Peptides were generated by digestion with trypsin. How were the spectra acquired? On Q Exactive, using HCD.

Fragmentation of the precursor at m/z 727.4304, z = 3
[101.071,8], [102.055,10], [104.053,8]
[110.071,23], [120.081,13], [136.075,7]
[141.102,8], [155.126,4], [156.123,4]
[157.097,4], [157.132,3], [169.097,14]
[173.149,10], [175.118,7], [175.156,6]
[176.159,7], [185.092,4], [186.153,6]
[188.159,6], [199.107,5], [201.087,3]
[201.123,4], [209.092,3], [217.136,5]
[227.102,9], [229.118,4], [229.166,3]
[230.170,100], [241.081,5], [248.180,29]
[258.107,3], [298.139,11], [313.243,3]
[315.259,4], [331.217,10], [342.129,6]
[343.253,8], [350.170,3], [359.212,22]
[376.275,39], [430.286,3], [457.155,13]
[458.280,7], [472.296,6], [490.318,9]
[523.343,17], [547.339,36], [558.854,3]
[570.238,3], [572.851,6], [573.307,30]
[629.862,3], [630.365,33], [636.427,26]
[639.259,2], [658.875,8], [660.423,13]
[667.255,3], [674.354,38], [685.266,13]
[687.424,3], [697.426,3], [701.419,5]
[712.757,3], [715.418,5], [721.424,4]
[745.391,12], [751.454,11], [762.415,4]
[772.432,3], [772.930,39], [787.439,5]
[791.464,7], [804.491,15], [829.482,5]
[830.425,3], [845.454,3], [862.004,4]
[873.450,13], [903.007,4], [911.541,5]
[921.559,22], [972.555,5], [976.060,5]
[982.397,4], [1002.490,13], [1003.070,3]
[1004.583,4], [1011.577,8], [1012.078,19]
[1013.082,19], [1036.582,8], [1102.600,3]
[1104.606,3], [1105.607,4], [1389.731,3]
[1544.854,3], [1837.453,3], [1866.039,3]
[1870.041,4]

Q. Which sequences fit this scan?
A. [+229.1629]-EVDTLK[+229.1629]DGIDIFK[+229.1629]
Match confidence: 99%
Lower-ranked matches: none in contention

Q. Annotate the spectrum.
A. 102.06 [immonium E], 120.08 [immonium F], 230.17 [cleaved tag], 331.22 [a1], 359.21 [b1], 376.28 [y1], 430.29 [a2], 458.28 [b2], 523.34 [y2], 572.85 [b6^2], 573.31 [b3], 630.37 [b7^2], 636.43 [y3], 658.88 [b8^2], 674.35 [b4], 687.42 [int DTLK[+229.1629]], 697.43 [y8^2], 715.42 [b9^2], 721.42 [precursor-18^3], 751.45 [y4], 772.93 [b10^2], 787.44 [b5], 804.49 [y10^2], 862.00 [y11^2], 903.01 [b12^2], 911.54 [y12^2], 921.56 [y6], 1036.58 [y7], 1544.85 [b10]

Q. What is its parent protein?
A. UL16 binding protein 1 (Ulbp1, Q8HWA3), residues 88 to 100.